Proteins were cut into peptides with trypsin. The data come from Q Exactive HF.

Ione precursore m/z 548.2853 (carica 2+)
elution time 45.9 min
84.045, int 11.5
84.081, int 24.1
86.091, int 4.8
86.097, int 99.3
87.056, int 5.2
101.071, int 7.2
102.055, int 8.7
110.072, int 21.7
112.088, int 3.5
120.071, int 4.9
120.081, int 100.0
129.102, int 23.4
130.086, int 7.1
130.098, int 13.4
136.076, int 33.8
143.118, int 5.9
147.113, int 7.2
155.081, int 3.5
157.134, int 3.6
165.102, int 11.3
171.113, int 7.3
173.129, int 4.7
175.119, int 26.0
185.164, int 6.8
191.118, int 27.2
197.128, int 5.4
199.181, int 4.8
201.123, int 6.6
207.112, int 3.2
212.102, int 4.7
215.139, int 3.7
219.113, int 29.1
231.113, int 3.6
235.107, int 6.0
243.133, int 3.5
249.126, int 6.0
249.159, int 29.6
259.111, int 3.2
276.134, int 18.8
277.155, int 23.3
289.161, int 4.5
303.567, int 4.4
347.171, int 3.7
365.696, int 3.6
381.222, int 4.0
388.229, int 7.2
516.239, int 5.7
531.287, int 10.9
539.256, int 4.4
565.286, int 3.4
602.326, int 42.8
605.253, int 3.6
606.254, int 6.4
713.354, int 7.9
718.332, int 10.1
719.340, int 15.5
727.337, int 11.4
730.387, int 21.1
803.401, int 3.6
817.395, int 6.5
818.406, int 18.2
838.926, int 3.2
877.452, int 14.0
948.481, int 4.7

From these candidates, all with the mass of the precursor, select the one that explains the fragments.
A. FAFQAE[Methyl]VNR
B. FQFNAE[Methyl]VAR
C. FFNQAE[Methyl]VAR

(A)
Matched ions (b and y): 11 for A, 3 for B and 2 for C.

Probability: 90%
Peak identities:
* 175.119 = y1
* 289.161 = y2
* 388.229 = y3
* 531.287 = y4
* 602.326 = y5
* 730.387 = y6
* 365.696 = y6(2+)
* 877.452 = y7
* 948.481 = y8
* 219.113 = b2
* 565.286 = b5
* 713.354 = y6-17
* 191.118 = a2
* 347.171 = internal AFQ
* 84.045 = imm(Q-17)
* 87.056 = imm(N)
* 101.071 = imm(Q)
* 112.088 = imm(R-17)
* 120.081 = imm(F)